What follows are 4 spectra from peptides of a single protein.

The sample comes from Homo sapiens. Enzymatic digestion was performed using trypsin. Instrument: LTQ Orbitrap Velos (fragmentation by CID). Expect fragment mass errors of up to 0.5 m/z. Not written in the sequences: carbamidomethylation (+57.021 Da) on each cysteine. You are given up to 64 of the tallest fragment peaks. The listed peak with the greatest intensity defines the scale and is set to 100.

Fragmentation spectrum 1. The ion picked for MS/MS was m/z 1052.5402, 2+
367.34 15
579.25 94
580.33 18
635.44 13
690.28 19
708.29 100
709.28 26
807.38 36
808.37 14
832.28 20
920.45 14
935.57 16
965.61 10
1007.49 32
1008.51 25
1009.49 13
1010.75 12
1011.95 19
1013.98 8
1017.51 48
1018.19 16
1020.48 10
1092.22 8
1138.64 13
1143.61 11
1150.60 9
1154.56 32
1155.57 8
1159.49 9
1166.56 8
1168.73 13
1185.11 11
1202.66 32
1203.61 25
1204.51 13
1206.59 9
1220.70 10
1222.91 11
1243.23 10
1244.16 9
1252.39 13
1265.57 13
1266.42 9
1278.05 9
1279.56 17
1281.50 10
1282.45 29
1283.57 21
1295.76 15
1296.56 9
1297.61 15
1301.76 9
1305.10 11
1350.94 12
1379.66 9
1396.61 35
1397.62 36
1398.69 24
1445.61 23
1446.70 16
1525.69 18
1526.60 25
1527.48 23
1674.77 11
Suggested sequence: FLAVDIYQM[Oxidation]SLVEPDVSR[Label:13C(6)]
Confidence in the match: 99%
Ion assignments:
- y5, 579.25
- y6, 708.29
- y7, 807.38
- y8, 920.45
- y9, 1007.49
- y10, 1154.56
- y11, 1282.45
- y12, 1445.61
- b11, 1297.61
- b12, 1396.61
- b13, 1525.69
- y6-H2O, 690.28
- y11-NH3, 1265.57
- b10-H2O, 1166.56
- b11-H2O, 1279.56
- b12-NH3, 1379.66
- y5 M+1, 580.33
- y6 M+1, 709.28
- y7 M+1, 808.37
- y9 M+1, 1008.51
- y10 M+1, 1155.57
- y11-NH3 M+1, 1266.42
- y11 M+1, 1283.57
- b12 M+1, 1397.62
- y12 M+1, 1446.70

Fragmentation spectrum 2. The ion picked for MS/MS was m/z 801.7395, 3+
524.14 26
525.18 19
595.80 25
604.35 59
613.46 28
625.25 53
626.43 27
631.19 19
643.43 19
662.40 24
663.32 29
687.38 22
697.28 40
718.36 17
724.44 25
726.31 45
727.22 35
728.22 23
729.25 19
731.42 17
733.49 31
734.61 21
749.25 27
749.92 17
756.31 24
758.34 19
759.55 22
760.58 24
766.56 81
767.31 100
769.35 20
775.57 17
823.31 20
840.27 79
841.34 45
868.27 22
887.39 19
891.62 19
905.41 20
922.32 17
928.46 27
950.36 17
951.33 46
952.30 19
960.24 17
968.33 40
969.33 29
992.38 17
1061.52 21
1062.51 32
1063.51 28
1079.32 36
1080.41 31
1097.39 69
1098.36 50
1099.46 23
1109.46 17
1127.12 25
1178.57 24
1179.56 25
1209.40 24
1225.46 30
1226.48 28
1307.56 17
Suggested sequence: SK[Label:2H(4)]LSELAASTSVQEQNTTDEEK[Label:2H(4)]
Confidence in the match: 99%
Ion assignments:
- y4, 524.14
- y5, 625.25
- y6, 726.31
- y7, 840.27
- y8, 968.33
- y9, 1097.39
- y10, 1225.46
- b6, 662.40
- b7, 733.49
- b12, 1178.57
- b14 2+, 718.36
- b20 2+, 1062.51
- b21 2+, 1127.12
- y7-NH3, 823.31
- y8-H2O, 950.36
- y8-NH3, 951.33
- b11-H2O, 1061.52
- y18 2+ or b10, 992.38
- y5 M+1, 626.43
- y7 M+1, 841.34
- y8-NH3 M+1, 952.30
- y8 M+1, 969.33
- y9 M+1, 1098.36
- y10 M+1, 1226.48

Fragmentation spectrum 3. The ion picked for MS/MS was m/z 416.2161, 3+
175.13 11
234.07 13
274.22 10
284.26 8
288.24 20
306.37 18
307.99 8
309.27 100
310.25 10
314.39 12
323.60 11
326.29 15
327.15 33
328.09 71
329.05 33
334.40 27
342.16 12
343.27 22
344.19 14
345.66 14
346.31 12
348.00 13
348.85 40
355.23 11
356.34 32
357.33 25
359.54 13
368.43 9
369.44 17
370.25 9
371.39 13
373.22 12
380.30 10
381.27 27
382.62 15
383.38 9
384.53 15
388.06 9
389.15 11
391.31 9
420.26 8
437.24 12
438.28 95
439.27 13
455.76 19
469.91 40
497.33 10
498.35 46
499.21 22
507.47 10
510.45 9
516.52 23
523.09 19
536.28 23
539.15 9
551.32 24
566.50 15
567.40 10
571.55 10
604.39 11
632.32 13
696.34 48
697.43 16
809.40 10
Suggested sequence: DVHLACLEGAR[Label:13C(6)]
Confidence in the match: 99%
Ion assignments:
- y3, 309.27
- y4, 438.28
- y5, 551.32
- y6 2+, 356.34
- y10 2+, 566.50
- b5, 536.28
- b6, 696.34
- b6 2+, 348.85
- b7, 809.40
- b8 2+, 469.91
- b9 2+, 498.35
- y4-H2O, 420.26
- y4 M+1, 439.27
- b6 M+1, 697.43

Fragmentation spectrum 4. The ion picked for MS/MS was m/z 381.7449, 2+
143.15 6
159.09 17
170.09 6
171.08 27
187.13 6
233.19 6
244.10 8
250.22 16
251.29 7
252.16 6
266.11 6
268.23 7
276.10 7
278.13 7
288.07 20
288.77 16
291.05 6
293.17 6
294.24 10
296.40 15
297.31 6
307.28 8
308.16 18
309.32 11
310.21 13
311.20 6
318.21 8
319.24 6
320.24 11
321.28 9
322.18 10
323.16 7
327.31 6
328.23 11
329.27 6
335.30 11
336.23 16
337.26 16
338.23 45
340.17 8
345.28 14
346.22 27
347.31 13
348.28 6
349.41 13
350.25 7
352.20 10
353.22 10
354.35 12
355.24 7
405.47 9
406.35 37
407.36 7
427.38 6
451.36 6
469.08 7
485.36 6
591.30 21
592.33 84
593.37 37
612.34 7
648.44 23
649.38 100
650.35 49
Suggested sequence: LGWGVVK[Label:2H(4)]
Confidence in the match: 99%
Ion assignments:
- y2, 250.22
- y3, 349.41
- y4, 406.35
- y5, 592.33
- y6, 649.38
- b2, 171.08
- b6, 612.34
- y2-NH3, 233.19
- a2, 143.15
- imm(W), 159.09
- y4 M+1, 407.36
- y5 M+1, 593.37
- y6 M+1, 650.35

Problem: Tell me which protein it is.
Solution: Protein CLEC16A (CLEC16A, Q2KHT3).

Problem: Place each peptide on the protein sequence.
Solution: SKLSELAASTSVQEQNTTDEEK (444-465), DVHLACLEGAR (583-593), FLAVDIYQMSLVEPDVSR (726-743), LGWGVVK (744-750).

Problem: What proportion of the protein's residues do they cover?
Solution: Residue count: 58 covered of 1053 total (6%).